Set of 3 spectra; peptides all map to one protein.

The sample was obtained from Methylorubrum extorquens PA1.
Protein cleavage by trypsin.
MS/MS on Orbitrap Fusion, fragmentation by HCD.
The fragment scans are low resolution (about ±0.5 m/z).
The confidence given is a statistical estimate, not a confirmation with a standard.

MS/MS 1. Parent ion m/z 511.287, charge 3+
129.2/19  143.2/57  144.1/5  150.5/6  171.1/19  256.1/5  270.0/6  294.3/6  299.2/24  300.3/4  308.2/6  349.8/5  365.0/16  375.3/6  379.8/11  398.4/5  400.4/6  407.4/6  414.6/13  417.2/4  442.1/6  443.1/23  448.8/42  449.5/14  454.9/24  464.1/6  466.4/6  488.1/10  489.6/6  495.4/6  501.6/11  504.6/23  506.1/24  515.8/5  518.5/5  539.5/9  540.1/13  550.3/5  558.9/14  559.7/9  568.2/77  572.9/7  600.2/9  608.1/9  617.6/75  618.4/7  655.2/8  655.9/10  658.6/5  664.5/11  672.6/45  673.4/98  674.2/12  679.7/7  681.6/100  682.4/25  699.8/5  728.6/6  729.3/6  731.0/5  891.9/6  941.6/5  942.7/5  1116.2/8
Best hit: AVQVGHLVSHSNRK
How sure: 99%
Other contenders: none in contention
Peak labels: 129.2 = y1-H2O | 143.2 = a2 | 171.1 = b2 | 299.2 = b3 | 365.0 = y6^2 | 398.4 = b4 | 414.6 = y7^2 | 417.2 = y3 | 539.5 = y9^2 | 568.2 = y10^2 | 617.6 = y11^2 | 672.6 = y12-H2O^2 | 681.6 = y12^2 | 728.6 = y6 | 731.0 = y13^2

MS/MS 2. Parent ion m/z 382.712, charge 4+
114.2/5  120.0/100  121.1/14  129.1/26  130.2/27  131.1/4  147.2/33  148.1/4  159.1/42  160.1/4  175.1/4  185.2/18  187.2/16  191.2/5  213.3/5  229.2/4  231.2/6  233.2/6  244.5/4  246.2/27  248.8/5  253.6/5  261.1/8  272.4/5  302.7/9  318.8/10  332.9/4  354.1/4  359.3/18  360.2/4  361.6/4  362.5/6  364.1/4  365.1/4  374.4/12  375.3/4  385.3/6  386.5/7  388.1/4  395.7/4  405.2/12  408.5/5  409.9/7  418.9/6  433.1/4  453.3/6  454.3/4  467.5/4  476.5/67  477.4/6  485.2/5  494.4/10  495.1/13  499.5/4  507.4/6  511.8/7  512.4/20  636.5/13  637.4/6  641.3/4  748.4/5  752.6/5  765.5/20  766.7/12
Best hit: SVEHRGGLDAFLVK
How sure: 99%
Other contenders: none in contention
Peak labels: 120.0 = immonium F | 129.1 = y1-H2O | 130.2 = y1-NH3 | 147.2 = y1 | 159.1 = a2 | 187.2 = b2 | 246.2 = y2 | 359.3 = y3 | 360.2 = y3 isotope | 405.2 = y11^3 | 418.9 = b8^2 | 453.3 = b4 | 476.5 = b9^2

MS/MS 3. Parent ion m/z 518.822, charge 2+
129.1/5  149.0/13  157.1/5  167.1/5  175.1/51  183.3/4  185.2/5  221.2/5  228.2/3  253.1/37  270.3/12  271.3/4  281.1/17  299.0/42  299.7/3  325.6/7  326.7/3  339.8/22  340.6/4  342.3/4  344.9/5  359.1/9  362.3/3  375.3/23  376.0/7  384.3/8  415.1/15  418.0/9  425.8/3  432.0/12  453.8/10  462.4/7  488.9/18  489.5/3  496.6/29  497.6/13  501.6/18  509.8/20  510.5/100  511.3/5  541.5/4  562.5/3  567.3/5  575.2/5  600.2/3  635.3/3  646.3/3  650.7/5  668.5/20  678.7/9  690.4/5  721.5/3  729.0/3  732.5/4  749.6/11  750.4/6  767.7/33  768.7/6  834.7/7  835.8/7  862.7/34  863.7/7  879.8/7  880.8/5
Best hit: LRVTAHALR
How sure: 99%
Other contenders: none in contention
Peak labels: 175.1 = y1 | 253.1 = b2-NH3 | 270.3 = b2 | 342.3 = y3-NH3 | 359.1 = y3 | 375.3 = b7^2 or y7-H2O^2 | 432.0 = b8^2 | 496.6 = y4 | 509.8 = precursor-H2O^2 | 541.5 = b5 | 668.5 = y6 | 678.7 = b6 | 732.5 = b7-NH3 | 749.6 = b7 | 750.4 = b7 isotope | 767.7 = y7 | 768.7 = y7 isotope | 862.7 = b8 | 863.7 = b8 isotope

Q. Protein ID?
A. Large ribosomal subunit protein bL28 (rpmB, A9W6T5).

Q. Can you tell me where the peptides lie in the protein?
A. AVQVGHLVSHSNRK (11-24), LRVTAHALR (49-57), SVEHRGGLDAFLVK (58-71).

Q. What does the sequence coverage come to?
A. The peptides cover 37 of the 101 residues, i.e. 37%.